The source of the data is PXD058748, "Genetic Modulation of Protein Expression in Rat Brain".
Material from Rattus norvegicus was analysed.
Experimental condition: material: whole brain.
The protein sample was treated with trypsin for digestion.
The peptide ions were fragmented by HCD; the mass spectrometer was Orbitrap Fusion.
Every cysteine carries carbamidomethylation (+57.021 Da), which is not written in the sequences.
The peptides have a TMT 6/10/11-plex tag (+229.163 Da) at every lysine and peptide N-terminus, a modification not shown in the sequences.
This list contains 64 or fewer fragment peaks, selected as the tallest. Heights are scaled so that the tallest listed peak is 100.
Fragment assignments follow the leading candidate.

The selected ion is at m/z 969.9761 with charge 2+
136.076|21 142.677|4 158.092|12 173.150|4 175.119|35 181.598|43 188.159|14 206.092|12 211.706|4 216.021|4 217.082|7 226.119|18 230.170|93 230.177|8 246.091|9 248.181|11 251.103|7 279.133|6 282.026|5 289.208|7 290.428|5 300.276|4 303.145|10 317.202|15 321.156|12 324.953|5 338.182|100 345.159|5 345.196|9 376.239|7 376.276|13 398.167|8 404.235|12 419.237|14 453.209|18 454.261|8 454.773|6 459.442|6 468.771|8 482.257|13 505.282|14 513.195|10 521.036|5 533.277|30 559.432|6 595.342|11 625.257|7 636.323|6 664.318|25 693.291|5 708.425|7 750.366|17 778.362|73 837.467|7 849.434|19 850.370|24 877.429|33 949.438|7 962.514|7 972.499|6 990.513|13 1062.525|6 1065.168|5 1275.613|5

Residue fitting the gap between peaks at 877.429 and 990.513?
Here the gap is 113.084, a match for leucine or isoleucine (L/I) with its residue mass of 113.084.

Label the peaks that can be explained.
y1 +R (175.119); y2 +Y (338.182); y3 +D (453.209); y5 +GD (625.257); y7 +PQ (850.370); y8 +V (949.438); y9 +L (1062.525); b1 +S (317.202); b2 +S (404.235); b3 +E (533.277); b4 +M (664.318); b5 +N (778.362); b6 +V (877.429); b7 +L (990.513); y1-NH3 (158.092); y2-NH3 (321.156); b7-H2O (972.499); a1 (289.208); a2 (376.239); a3 (505.282); a4 (636.323); a5 (750.366); a6 (849.434); a7 (962.514); int SE (217.082); int PQ (226.119); int MN (246.091); int MNV (345.159); int PQGD (398.167); int PQGDD (513.195); immonium Y (136.076); whole tag (230.170)

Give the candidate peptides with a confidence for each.
SSEMNVLVPQGDDYR
Certainty: 99%
Alternative assignments: none in contention

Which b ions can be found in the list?
b1, b2, b3, b4, b5, b6 and b7.

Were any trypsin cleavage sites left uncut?
No, none.